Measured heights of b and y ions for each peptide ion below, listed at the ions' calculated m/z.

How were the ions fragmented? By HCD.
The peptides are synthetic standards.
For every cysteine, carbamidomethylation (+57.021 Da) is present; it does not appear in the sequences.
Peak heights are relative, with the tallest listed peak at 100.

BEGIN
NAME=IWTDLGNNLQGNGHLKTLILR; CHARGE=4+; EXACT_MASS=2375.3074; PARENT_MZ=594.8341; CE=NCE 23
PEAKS
300.171 : 28 [b2]
488.300 : 8 [y13^3+]
582.864 : 4 [y10^2+]
611.375 : 68 [y11^2+]
621.030 : 8 [y17^3+]
629.329 : 8 [b5]
659.350 : 12 [b18^3+]
675.404 : 100 [y12^2+]
686.351 : 4 [b6]
693.055 : 56 [y19^3+]
731.946 : 20 [y13^2+]
755.082 : 16 [y20^3+]
788.968 : 8 [y14^2+]
800.394 : 8 [b7]
874.500 : 8 [y16^2+]
914.437 : 20 [b8]
END

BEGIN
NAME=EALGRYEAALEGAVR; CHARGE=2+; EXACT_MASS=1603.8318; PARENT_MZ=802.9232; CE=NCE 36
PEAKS
175.119 : 100 [y1]
201.087 : 40 [b2]
274.187 : 10 [y2]
314.171 : 8 [b3]
345.224 : 3 [y3]
371.193 : 7 [b4]
402.246 : 96 [y4]
481.241 : 9 [b9^2+]
527.294 : 23 [b5]
531.289 : 16 [y5]
537.783 : 3 [b10^2+]
602.304 : 3 [b11^2+]
617.831 : 6 [y11^2+]
630.815 : 2 [b12^2+]
644.373 : 19 [y6]
646.341 : 9 [y12^2+]
690.357 : 4 [b6]
702.883 : 8 [y13^2+]
715.410 : 34 [y7]
738.402 : 74 [y14^2+]
786.447 : 72 [y8]
819.400 : 28 [b7]
890.437 : 14 [b8]
915.489 : 52 [y9]
961.474 : 53 [b9]
1074.558 : 30 [b10]
1078.553 : 87 [y10]
1203.600 : 40 [b11]
1260.622 : 16 [b12]
1331.659 : 26 [b13]
1430.727 : 10 [b14]
END

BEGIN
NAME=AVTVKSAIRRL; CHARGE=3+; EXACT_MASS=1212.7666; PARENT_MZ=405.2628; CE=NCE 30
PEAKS
171.113 : 9 [b2]
272.160 : 1 [b3]
358.232 : 3 [y6^2+]
422.280 : 19 [y7^2+]
471.814 : 17 [y8^2+]
522.338 : 100 [y9^2+]
571.872 : 7 [y10^2+]
END

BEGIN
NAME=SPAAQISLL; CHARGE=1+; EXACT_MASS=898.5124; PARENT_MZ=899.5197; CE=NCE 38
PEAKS
185.092 : 41 [b2]
245.186 : 4 [y2]
256.129 : 100 [b3]
327.166 : 74 [b4]
455.225 : 55 [b5]
568.309 : 8 [b6]
655.341 : 1 [b7]
END